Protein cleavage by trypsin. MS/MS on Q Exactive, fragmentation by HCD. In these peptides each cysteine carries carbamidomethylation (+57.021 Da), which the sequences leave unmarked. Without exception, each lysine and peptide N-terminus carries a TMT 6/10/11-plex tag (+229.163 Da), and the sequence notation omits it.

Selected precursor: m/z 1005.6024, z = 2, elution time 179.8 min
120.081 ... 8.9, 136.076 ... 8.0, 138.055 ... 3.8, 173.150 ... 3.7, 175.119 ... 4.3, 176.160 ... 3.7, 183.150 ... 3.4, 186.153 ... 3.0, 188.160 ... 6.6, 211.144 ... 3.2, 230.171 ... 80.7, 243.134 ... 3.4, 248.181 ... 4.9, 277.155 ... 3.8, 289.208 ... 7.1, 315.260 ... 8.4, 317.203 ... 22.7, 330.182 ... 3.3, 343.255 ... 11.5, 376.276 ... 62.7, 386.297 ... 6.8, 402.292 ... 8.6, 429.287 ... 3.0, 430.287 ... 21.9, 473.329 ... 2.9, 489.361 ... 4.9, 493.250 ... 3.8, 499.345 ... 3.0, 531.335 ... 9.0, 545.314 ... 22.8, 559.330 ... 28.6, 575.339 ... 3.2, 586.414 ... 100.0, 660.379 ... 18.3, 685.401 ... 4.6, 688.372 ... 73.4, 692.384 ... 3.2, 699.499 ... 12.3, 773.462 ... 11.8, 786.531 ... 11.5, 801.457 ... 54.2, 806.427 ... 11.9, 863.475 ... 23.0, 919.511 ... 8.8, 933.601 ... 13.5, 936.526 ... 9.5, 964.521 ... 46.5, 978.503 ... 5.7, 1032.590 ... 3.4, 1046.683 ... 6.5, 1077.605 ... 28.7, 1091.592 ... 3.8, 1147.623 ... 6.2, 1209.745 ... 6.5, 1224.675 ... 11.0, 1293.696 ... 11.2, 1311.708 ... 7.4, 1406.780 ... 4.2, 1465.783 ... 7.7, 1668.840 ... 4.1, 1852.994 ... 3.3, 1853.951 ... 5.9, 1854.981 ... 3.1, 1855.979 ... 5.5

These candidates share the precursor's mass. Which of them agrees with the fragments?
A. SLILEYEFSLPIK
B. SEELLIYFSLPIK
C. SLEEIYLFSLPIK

Option C.

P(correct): 0.99
Fragment ions:
376.276 y_1 +K
489.361 y_2 +I
586.414 y_3 +P
699.499 y_4 +L
786.531 y_5 +S
933.601 y_6 +F
1046.683 y_7 +L
1209.745 y_8 +Y
317.203 b_1 +S
430.287 b_2 +L
559.330 b_3 +E
688.372 b_4 +E
801.457 b_5 +I
964.521 b_6 +Y
1077.605 b_7 +L
1224.675 b_8 +F
1311.708 b_9 +S
1293.696 b_9-H2O
1406.780 b_10-H2O
289.208 a_1
402.292 a_2
531.335 a_3
660.379 a_4
773.462 a_5
936.526 a_6
183.150 LP-CO internal
211.144 LP internal
243.134 LE internal
277.155 IY internal
120.081 imm. F
136.076 imm. Y
230.171 intact tag